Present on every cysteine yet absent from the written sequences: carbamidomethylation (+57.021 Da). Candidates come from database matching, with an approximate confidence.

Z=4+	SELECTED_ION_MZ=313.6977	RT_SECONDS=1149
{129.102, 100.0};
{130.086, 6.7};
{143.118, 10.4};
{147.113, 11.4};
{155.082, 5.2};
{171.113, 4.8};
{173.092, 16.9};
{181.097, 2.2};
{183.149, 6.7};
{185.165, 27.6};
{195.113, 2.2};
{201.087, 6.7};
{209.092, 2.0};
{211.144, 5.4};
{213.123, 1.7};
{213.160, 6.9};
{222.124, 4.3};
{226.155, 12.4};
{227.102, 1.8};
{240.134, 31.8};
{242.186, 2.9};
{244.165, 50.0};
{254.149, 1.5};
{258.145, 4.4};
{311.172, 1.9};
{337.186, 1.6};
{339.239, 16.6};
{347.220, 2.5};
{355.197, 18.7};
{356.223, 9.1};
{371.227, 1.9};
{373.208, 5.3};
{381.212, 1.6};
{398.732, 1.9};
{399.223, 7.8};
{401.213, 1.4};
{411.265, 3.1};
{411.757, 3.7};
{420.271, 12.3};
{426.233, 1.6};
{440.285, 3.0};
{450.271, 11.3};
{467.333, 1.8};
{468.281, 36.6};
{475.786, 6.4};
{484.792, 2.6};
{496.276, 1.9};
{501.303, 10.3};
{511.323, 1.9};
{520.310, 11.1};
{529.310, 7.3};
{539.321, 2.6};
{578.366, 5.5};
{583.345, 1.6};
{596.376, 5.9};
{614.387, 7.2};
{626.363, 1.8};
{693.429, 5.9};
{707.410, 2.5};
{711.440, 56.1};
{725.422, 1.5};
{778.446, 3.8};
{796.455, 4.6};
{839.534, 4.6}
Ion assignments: y(1)-H2O (129.102), y(1)-NH3 (130.086), VA-CO internal (143.118), y(1) (147.113), VA internal (171.113), AE-CO internal (173.092), PL-CO internal (183.149), a(2) (185.165), AE internal (201.087), EP-H2O internal (209.092), PL internal (211.144), b(2) (213.160), y(2)-H2O (226.155), EP internal (227.102), EK-H2O internal (240.134), LK internal (242.186), y(2) (244.165), EK internal (258.145), KPL internal (339.239), y(6)-H2O^2+ (347.220), y(3)-H2O (355.197), y(6)^2+ (356.223), LKE internal (371.227), y(3) (373.208), y(7)-H2O^2+ (411.265), y(7)-NH3^2+ (411.757), y(7)^2+ (420.271), AEKP internal (426.233), b(8)^2+ (440.285), KPLK internal (467.333), EKPL internal (468.281), y(8)-H2O^2+ (475.786), y(8)^2+ (484.792), y(4) (501.303), y(9)^2+ (520.310), y(5)-H2O (596.376), y(5) (614.387), y(6)-H2O (693.429), y(6) (711.440), y(7) (839.534)
Best candidate: LVAEKPLKEPK, near certain
Monoisotopic mass: 1250.7598 Da
Intensity explained: 87%
Protein: Glycine--tRNA ligase (GARS1, P41250)
Residues: 480-490
Stretches of unproven order: L1-V2

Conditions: Biological source: Homo sapiens. Conditions of this sample: clinical group: histologically normal; time: fetal; material: gut; extract: basic reversed-phase peptide fractionation; method: basic reversed-phase fractionation, LTQ Orbitrap Elite; fraction: 13. MS2 fragmentation method: HCD.